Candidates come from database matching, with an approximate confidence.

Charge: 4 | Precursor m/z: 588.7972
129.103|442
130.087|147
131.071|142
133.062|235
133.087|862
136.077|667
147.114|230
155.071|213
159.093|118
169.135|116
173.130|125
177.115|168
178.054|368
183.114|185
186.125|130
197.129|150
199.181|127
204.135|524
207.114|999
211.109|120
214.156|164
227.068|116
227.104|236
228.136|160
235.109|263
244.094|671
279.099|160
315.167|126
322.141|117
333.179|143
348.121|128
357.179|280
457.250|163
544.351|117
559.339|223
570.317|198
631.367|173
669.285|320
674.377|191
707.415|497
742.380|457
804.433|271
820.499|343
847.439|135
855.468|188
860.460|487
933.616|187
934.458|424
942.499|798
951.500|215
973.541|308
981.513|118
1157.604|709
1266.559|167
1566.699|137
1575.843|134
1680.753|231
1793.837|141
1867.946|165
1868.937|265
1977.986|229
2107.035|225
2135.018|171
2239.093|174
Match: LNEQYEHASIH[Carbamidomethyl]LWDLLEGK
Probability correct: 0.35
Not ruled out: LNEQYEH[Carbamidomethyl]ASIHLWDLLEGK, 0.30; LNEQYE[Carbamidomethyl]HASIHLWDLLEGK, 0.05
The doubt is over which residue is modified.
Observed mass: 2351.160 Da
Ions assigned (best match): y1-H2O at 129.103, y1-NH3 at 130.087, imm(Y) at 136.077, y1 at 147.114, imm(W) at 159.093, y2-H2O at 186.125, y2 at 204.135, b2-NH3 at 211.109, b2 at 228.136, y3-H2O at 315.167, y3 at 333.179, b3 at 357.179, y6 at 674.377, y7 at 860.460, y8 at 973.541, y13 at 1575.843, b14 at 1793.837, y15 at 1867.946, y15 iso1 at 1868.937, y16-H2O at 1977.986, y17-H2O at 2107.035, y18 at 2239.093

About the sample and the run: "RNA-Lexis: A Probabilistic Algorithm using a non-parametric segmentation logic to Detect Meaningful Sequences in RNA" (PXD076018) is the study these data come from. Derived from Homo sapiens. The proteins underwent trypsin digestion. The data come from Orbitrap Exploris 480. Fragment peaks have been charge-reduced to 1+ wherever their charge could be determined.